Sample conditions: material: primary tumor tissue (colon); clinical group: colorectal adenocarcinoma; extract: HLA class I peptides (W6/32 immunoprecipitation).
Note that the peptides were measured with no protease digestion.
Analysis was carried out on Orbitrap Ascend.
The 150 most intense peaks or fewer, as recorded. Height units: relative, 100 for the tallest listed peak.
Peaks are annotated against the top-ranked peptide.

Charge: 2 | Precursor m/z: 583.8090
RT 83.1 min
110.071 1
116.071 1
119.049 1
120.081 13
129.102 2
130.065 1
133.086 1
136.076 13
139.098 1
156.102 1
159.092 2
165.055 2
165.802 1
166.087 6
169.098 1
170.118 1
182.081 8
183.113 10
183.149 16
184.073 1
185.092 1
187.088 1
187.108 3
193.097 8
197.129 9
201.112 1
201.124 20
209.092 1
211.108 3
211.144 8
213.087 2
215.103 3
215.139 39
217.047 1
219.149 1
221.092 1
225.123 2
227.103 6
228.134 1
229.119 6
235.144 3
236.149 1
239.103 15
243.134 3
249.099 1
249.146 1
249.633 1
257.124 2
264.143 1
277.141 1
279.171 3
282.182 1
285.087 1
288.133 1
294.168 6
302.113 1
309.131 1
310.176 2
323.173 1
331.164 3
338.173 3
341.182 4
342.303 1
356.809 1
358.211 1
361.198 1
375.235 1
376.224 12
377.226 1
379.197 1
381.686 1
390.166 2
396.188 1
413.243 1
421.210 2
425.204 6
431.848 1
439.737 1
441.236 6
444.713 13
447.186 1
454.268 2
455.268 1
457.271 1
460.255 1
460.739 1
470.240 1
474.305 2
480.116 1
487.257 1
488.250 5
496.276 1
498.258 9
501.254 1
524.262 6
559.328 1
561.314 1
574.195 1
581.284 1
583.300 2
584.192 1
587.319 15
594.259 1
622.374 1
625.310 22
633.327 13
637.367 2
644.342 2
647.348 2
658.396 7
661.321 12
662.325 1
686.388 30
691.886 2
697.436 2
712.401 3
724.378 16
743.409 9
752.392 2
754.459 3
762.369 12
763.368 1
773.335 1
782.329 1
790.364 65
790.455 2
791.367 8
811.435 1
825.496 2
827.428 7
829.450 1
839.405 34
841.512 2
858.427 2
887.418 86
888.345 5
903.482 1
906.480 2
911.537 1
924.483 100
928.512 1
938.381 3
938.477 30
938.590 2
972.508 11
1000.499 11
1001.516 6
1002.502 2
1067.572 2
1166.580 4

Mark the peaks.
y8 (924.483) | a2 (215.139) | internal-PDKFVV (686.388) | internal-PDKFV (587.319) | y2 (239.103) | imm. Y (136.076) | imm. F (120.081) | y1 (182.081) | y7 (827.428) | internal-PDKF (488.250) | internal-PDK (341.182) | b2 (243.134) | y6 (712.401) | y3 (338.173) | internal-KFVV (474.305) | internal-IPDK (454.268) | y8-H2O (906.480) | b2-H2O (225.123) | b7-H2O (811.435) | b7 (829.450) | b8 (928.512) | internal-IPDK iso1 (455.268) | y2-H2O (221.092)

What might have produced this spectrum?
EIPDKFVVGY 0.99
Likely interfering peptide: RHFGYEPLF, 2+, precursor 583.29. Ions: y1 (166.087) | y2 (279.171) | b2 (294.168) | y3 (376.224) | b3 (441.236) | b4 (498.258) | b5 (661.321) | b6 (790.364) | b7 (887.418) | b8 (1000.499)